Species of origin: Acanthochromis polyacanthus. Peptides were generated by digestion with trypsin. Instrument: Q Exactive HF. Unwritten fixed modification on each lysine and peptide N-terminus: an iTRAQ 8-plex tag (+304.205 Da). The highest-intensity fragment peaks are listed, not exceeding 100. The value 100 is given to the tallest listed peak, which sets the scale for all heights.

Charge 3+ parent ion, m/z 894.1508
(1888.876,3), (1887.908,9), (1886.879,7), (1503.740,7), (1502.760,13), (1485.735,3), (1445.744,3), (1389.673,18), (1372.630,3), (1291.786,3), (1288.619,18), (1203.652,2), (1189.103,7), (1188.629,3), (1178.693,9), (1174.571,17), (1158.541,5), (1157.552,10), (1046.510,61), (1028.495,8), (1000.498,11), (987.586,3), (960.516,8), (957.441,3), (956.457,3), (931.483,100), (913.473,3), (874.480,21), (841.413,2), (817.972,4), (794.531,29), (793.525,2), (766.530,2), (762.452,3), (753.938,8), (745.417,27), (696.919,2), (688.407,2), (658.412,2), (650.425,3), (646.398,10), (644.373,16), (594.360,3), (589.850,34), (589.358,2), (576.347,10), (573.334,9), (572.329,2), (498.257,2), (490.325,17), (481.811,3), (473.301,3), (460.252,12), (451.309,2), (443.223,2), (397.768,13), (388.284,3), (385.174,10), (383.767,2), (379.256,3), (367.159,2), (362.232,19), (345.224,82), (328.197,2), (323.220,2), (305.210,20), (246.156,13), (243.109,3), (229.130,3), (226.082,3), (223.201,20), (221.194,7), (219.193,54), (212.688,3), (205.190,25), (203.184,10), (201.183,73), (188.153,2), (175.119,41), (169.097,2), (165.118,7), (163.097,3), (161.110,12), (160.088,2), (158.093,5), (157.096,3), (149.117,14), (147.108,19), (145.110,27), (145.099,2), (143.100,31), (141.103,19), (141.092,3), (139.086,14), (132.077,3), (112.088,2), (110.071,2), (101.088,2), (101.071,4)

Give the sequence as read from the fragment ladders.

The precursor is at m/z 894.1508, its charge is 3+, and its neutral mass is 2679.431 Da.

y ladder as read from the C-terminus, with water plus a proton (19.018) as the base:
y1 175.119: +156.101 = R
y2 246.156: +71.037 = A
y3 345.224: +99.068 = V
y4 460.252: +115.028 = D
y5 573.334: +113.082 = L/I
y6 644.373: +71.039 = A
y7 745.417: +101.044 = T
y? 931.483: +186.066 = possibly W, or A + D, or E + G
y? 1046.510: +115.027 = a gap consistent with D
y? 1174.571: +128.061 = Q
y? 1288.619: +114.048 = N
y? 1389.673: +101.054 = T
y? 1502.760: +113.087 = L/I
Difference between MH+ and the last y ion: 1177.68 = a stretch of undetermined residues

Series: b; read from: N-terminus; start: a proton (1.007):
b1 362.232: +361.225 = G with the terminal +304.21
b2 794.531: +432.299 = K(+304.21)
b? 1178.693: +384.162 = a stretch of undetermined residues
b? 1291.786: +113.093 = L/I

These steps get as far as GK[384.162 Da]LTNQ[115.027 Da][186.066 Da]TALDVAR, leaving the gaps open. Any L could be I.

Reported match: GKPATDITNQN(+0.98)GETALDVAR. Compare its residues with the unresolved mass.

384.162: PATD, 384.164 by calculation
115.027: N(+0.98), 115.027 by calculation
186.066: GE, 186.064 by calculation
Calculated mass 2679.429 Da; observed 2679.431 Da.

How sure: 0.99
Identified fragments: 931.483 y9, 345.224 y3, 1046.510 y10, 175.119 y1, 589.850 b6²⁺, 794.531 b2, 745.417 y7, 874.480 y8, 305.210 tag ion, 362.232 b1, 141.103 int(PA-CO), 1389.673 y13, 1288.619 y12, 1174.571 y11, 644.373 y6, 246.156 y2, 397.768 b2²⁺, 1502.760 y14, 460.252 y4, 1157.552 y11-NH3, 646.398 b7²⁺, 385.174 int(PATD), 573.334 y5, 1178.693 b6, 753.938 b9²⁺, 1028.495 y10-H2O, 1886.879 y18, 158.093 y1-NH3, 101.071 imm(Q), 817.972 b10²⁺, 473.301 b4-NH3²⁺, 1485.735 y14-NH3, 1291.786 b7, 243.109 int(NQ), 481.811 b4²⁺, 913.473 y9-H2O, 229.130 y2-NH3, 1372.630 y13-NH3, 112.088 imm(R-NH3), 766.530 a2, 696.919 b8²⁺, 443.223 y4-NH3, 498.257 int(PATDI), 688.407 b8-NH3²⁺, 328.197 y3-NH3, 169.097 int(PA)